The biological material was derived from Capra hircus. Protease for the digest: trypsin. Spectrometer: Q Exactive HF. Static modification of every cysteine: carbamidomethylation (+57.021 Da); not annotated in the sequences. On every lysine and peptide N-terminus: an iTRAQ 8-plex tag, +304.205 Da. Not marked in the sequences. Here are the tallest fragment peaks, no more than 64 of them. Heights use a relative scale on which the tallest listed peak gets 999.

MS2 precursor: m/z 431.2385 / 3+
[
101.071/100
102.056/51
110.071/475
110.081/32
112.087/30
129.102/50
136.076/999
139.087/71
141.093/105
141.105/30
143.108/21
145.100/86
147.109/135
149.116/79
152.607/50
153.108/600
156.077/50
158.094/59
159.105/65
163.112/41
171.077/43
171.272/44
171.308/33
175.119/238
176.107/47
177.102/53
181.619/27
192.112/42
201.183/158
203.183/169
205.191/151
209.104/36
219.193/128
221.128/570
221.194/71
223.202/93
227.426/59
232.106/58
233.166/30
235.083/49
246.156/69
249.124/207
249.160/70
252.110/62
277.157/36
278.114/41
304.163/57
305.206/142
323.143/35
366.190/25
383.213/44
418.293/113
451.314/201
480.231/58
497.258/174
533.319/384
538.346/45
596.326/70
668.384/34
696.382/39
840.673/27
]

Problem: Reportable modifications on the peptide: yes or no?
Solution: No, none.

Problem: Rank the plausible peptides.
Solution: {"LDYVNHAR": "99%"}

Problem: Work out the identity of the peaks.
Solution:
ion	m/z
immonium Y	136.076
immonium H	110.071
b2	533.319
y1	175.119
y4	497.258
b1	418.293
y5	596.326
y2	246.156
y1-17	158.094
y4-17	480.231
y3	383.213
y3^2	192.112
b3	696.382
internal-NHA	323.143
a3	668.384
immonium R-17	112.087
y3-17	366.190

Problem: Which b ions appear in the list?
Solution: b1, b2 and b3.

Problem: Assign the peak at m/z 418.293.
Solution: The peak at m/z 418.293 comes from b1, that is, the first residue (L), charge 1+.

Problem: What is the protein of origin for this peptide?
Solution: Snurportin-1 (A0A8C2XSA7), residues 139 to 146 (other genes whose proteins hold it: 1).

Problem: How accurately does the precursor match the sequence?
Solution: The error is -3.9 ppm, given a calculated m/z of 431.2402.